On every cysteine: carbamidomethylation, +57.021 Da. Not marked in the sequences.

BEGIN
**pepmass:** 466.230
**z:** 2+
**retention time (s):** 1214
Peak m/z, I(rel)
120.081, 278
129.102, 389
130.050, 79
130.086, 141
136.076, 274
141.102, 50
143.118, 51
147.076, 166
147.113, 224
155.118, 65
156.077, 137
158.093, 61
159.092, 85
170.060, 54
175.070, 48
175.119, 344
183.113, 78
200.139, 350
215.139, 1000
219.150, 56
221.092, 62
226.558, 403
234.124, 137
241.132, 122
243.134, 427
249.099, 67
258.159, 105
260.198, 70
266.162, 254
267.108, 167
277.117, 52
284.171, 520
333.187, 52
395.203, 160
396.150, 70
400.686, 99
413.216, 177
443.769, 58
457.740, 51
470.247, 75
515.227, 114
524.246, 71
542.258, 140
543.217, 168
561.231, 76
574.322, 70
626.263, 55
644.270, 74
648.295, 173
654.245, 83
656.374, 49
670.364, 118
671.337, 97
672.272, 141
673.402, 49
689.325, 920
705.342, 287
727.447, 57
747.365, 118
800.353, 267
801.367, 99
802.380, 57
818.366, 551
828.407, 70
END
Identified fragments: 215.139 (a(2)), 689.325 (y(5)), 818.366 (y(6)), 284.171 (y(2)), 243.134 (b(2)), 129.102 (y(1)-18), 120.081 (immonium F), 800.353 (y(6)-18), 266.162 (y(2)-18), 147.113 (y(1)), 413.216 (y(3)), 648.295 (b(5)), 543.217 (int FEEH), 267.108 (int EH), 395.203 (y(3)-18), 130.086 (y(1)-17), 542.258 (y(4)), 400.686 (y(6)-18^2), 524.246 (y(4)-18), 396.150 (int EEH), 249.099 (int EH-18), 277.117 (int EF)
Candidate: IEFEEHK - secure
Modified residues: none
Calculated monoisotopic mass: 930.4447 Da
Backbone bonds with an ion: 6 of 6
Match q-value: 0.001
Taxon: Fervidobacterium changbaicum
Neutral mass: 930.445 Da
Residues whose order the peaks leave open: none

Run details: Organism: Fervidobacterium changbaicum. Experimental condition: strain: CBS-1; genome: CP026721. Proteins were digested with trypsin. MS instrument: Orbitrap Exploris 480.